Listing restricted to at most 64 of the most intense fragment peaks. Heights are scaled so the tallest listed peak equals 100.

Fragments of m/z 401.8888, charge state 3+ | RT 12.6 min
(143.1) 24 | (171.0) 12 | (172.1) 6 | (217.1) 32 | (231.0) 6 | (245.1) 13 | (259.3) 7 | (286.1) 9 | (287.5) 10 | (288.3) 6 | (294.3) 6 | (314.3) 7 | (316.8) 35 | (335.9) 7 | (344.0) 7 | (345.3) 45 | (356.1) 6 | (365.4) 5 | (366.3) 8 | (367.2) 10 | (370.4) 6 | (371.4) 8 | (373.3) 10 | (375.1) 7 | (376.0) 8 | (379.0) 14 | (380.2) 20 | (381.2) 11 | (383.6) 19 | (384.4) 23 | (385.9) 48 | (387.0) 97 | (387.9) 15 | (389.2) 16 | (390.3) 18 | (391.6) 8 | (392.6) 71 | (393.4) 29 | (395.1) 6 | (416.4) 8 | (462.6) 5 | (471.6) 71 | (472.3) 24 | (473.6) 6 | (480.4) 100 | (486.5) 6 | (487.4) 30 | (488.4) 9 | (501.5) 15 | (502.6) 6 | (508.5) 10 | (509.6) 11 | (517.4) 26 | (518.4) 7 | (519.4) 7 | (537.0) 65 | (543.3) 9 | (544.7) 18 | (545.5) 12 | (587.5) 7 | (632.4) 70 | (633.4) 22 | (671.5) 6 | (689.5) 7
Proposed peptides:
* MIQQE(+57.02)TRLK (moderate, 75%)
Neutral mass: 1202.645 Da
Fragment ions:
ion	m/z
y4	517.4
y4^2+	259.3
y7^2+	480.4
y8^2+	537.0
b2	245.1
b3	373.3
b6-H2O^2+	385.9
a2	217.1
a3	345.3
y4 M+1	518.4

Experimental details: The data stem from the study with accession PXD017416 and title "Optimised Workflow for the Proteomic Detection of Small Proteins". The origin of the sample is Bacillus subtilis subsp. subtilis str. 168. Sample conditions: strain: 168 trp+; material: cells (intracellular proteins); extract: Lys-C digest; method: LTQ Orbitrap Elite, CID. Ions fragmented via CID. Low-resolution MS/MS; allow 0.5 m/z on fragment masses.